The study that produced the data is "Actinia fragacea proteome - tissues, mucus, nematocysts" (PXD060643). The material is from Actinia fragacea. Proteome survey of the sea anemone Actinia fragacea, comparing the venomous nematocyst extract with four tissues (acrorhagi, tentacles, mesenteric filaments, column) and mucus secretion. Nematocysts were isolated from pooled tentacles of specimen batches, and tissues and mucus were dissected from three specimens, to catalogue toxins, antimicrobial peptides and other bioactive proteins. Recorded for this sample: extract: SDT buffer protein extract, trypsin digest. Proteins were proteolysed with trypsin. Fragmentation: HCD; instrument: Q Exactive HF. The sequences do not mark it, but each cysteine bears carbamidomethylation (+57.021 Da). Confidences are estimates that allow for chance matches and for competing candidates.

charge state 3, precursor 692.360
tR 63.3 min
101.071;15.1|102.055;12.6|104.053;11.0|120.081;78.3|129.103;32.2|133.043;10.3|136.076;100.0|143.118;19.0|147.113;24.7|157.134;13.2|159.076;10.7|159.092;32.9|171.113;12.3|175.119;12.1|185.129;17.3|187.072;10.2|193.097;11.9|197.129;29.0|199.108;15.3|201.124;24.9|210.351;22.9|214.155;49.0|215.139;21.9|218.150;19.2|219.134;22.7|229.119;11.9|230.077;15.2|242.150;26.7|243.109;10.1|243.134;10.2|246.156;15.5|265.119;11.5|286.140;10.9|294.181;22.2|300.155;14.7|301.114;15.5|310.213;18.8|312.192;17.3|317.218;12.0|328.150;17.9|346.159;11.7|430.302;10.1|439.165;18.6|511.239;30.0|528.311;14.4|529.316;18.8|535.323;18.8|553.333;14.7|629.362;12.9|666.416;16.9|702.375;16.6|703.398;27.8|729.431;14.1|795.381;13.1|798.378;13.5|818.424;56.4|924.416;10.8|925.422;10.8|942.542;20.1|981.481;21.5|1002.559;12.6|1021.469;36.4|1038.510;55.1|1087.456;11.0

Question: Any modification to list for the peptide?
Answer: No modification to report.

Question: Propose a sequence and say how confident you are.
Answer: QLPTIIADNAGYDSADLVAK (99%)

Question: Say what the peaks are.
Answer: 101.071 a(1), 129.103 y(1)-H2O, 136.076 immonium Y, 143.118 internal VA-CO, 147.113 y(1), 157.134 internal IA-CO, 159.076 internal SA, 171.113 internal VA, 185.129 internal IA, 187.072 internal AD, 197.129 internal TI-H2O, 199.108 internal PT, 201.124 y(2)-NH3, 214.155 a(2), 215.139 internal TI, 218.150 y(2), 229.119 internal DL, 230.077 internal DN, 242.150 b(2), 243.109 internal NAG, 294.181 internal LPT-H2O, 300.155 internal IAD, 301.114 internal ADN, 312.192 internal LPT, 317.218 y(3), 430.302 y(4), 511.239 y(10)-NH3^2, 535.323 b(5)-H2O, 553.333 b(5), 666.416 b(6), 703.398 y(7), 818.424 y(8), 981.481 y(9), 1038.510 y(10)

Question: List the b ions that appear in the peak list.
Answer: b2, b5 and b6.

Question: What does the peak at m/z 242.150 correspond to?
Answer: m/z 242.150, ion b(2), the first 2 residues (QL), charge 1+.

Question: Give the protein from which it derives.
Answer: T-complex protein 1 subunit beta (LOC116289398, A0A6P8HHW9, Actinia tenebrosa), residues 443 to 462.

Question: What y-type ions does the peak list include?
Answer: y1, y2, y3, y4, y7, y8, y9 and y10.